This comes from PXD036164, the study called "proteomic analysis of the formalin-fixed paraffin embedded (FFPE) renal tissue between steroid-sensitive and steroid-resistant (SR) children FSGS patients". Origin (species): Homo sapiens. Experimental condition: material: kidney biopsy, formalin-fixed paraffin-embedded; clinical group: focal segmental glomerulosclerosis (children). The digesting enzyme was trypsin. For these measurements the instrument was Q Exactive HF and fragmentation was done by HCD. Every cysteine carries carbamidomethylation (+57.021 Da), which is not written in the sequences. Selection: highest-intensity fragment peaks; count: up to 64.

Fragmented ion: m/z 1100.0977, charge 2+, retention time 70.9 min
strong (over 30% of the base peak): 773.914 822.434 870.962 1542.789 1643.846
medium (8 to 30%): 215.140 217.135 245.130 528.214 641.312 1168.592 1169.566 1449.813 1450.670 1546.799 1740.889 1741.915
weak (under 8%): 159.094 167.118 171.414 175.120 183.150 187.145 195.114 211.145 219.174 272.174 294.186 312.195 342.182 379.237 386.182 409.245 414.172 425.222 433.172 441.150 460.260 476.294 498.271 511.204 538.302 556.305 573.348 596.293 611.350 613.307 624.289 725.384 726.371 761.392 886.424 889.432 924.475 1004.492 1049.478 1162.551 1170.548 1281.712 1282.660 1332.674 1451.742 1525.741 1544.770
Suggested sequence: TLPFPPPPALPFYPASAYPR (very strong, 98%)
Formula: C110H155N23O25; Precursor mass error: +11.1 ppm; Organism: Homo sapiens
Peak labels:
ion	m/z
y16++	870.962
y14++	773.914
y15++	822.434
y15+	1643.846
y10+	1168.592
y16+	1740.889
y14+	1546.799
internal PF-CO	217.135
internal PF	245.130
b2+	215.140
b3+	312.195
internal PPAL	379.237
y7+	761.392
y2+	272.174
internal PP	195.114
a2+	187.145
b3-H2O+	294.186
b5-H2O+	538.302
internal LP	211.145
y1+	175.120
internal LP-CO	183.150
b5+	556.305
internal PP-CO	167.118
y13++	725.384
internal PFP	342.182
y8+	924.475
internal PPPPA	460.260